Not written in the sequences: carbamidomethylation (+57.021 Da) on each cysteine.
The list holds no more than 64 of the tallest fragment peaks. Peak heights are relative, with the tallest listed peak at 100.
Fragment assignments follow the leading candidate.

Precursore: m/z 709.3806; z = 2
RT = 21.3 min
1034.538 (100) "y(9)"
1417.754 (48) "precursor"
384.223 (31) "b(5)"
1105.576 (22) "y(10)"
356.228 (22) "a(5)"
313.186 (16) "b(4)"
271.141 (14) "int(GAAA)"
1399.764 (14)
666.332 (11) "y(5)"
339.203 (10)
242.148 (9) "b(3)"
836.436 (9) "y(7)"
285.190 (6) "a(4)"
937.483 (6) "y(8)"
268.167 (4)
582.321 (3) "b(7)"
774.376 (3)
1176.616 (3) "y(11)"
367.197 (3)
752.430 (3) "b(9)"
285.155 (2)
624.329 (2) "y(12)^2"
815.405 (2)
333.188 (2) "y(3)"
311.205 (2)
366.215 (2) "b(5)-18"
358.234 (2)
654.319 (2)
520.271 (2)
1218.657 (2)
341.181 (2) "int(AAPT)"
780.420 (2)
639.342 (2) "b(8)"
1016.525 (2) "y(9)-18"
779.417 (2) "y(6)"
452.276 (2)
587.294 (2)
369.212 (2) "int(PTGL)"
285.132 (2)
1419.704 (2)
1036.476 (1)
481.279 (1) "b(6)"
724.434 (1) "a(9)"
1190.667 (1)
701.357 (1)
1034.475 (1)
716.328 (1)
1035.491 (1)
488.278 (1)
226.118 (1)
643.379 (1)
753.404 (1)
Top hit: LGAAAPTGLFWGTR (0.99)
Elemental formula: C66H100N18O17
Calculated monoisotopic mass: 1416.7514 Da
Precursor mass error: -3.3 ppm
Intensity explained: 82%
Bond coverage: 9 of 13
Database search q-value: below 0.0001
Protein match: Beta-hexosaminidase Amuc_2136 (Amuc_2136, B2UPR7)
Location: 195-208
Organism: Akkermansia muciniphila
Order not shown by the fragments: L1-G2, F10-W11, G12-R14

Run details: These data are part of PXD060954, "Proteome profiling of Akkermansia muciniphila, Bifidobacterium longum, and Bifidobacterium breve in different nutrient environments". Taxonomy: Akkermansia muciniphila ATCC BAA-835. Proteins were subjected to digestion with trypsin. Acquired on timsTOF Pro.